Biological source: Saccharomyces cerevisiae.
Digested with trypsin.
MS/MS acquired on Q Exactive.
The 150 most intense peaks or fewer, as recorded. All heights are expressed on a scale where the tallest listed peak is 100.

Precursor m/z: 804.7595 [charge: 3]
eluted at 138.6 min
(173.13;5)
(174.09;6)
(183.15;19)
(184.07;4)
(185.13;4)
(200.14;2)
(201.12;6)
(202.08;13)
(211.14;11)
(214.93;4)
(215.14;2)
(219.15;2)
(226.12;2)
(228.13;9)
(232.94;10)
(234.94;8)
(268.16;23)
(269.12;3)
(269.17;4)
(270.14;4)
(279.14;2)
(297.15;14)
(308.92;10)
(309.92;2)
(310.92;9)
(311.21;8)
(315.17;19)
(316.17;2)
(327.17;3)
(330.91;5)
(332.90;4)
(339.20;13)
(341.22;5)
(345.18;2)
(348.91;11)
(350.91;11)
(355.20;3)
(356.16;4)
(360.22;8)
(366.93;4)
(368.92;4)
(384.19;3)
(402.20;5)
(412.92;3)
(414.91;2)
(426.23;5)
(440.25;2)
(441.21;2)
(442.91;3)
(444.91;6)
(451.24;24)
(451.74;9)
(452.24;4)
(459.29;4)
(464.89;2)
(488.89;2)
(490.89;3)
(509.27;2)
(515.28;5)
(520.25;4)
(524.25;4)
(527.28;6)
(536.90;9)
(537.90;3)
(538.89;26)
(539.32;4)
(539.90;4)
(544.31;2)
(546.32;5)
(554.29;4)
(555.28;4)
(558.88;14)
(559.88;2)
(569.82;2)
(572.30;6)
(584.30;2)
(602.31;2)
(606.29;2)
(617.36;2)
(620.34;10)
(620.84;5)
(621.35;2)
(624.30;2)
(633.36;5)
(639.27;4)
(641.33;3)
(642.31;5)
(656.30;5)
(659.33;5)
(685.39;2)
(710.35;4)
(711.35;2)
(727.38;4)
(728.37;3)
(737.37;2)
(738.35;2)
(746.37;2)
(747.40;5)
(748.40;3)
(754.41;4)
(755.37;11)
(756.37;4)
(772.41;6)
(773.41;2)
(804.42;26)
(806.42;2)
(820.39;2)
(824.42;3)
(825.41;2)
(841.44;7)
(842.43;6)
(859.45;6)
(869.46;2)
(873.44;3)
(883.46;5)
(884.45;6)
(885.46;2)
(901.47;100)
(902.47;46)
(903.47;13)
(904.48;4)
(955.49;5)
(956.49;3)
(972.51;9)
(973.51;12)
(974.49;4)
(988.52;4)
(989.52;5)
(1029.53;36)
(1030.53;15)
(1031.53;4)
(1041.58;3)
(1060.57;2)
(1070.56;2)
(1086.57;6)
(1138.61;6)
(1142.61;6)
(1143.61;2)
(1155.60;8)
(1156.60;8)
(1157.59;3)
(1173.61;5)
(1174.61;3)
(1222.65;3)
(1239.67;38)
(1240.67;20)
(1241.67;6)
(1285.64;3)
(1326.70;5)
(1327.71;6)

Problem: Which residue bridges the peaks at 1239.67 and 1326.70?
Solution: With a residue mass of 87.03, serine (S) matches the gap of 87.03.

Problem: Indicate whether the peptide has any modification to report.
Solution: Nope.

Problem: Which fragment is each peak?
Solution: 360.22 [y3], 459.29 [y4], 546.32 [y5], 633.36 [y6], 747.40 [y7], 901.47 [y9], 451.24 [y9 2+], 972.51 [y10], 1029.53 [y11], 1142.61 [y12], 1239.67 [y13], 620.34 [y13 2+], 1326.70 [y14], 202.08 [b2], 315.17 [b3], 402.20 [b4], 572.30 [b6], 659.33 [b7], 746.37 [b8], 859.45 [b9], 1086.57 [b11], 1173.61 [b12], 883.46 [y9-H2O], 884.45 [y9-NH3], 1222.65 [y13-NH3], 184.07 [b2-H2O], 297.15 [b3-H2O], 384.19 [b4-H2O], 441.21 [b5-H2O], 554.29 [b6-H2O], 641.33 [b7-H2O], 642.31 [b7-NH3], 841.44 [b9-H2O], 1155.60 [b12-H2O], 174.09 [a2], 544.31 [a6], 173.13 [internal SI-CO], 183.15 [internal PL-CO], 200.14 [internal LN-CO], 201.12 [internal SI], 211.14 [internal PL], 226.12 [internal GAP], 228.13 [internal LN], 268.16 [internal PLG], 269.12 [internal PGN], 339.20 [internal PLGA], 341.22 [internal LNL], 345.18 [internal SISG], 355.20 [internal SPLG], 356.16 [internal PGNS], 269.17 [internal PLG iso1], 316.17 [b3 iso1], 451.74 [y9 2+ iso1], 452.24 [y9 2+ iso2], 620.84 [y13 2+ iso1], 748.40 [y7 iso1], 885.46 [y9-NH3 iso1], 902.47 [y9 iso1], 903.47 [y9 iso2], 904.48 [y9 iso3], 1030.53 [y11 iso1], 1143.61 [y12 iso1], 1156.60 [b12-H2O iso1], 1174.61 [b12 iso1], 1240.67 [y13 iso1], 1241.67 [y13 iso2], 1327.71 [y14 iso1]

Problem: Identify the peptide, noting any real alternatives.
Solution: {"NSISGLSSLNLSPLGAPGNSSVNVK": "very high"}

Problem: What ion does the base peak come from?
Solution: m/z 901.47 represents y9, namely the last 9 residues (PGNSSVNVK), charge 1+.

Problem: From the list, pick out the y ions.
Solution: y3, y4, y5, y6, y7, y9, y10, y11, y12, y13 and y14.

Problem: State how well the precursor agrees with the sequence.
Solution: Theory gives m/z 804.7625; the error is then -3.7 ppm.

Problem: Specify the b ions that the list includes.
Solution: b2, b3, b4, b6, b7, b8, b9, b11 and b12.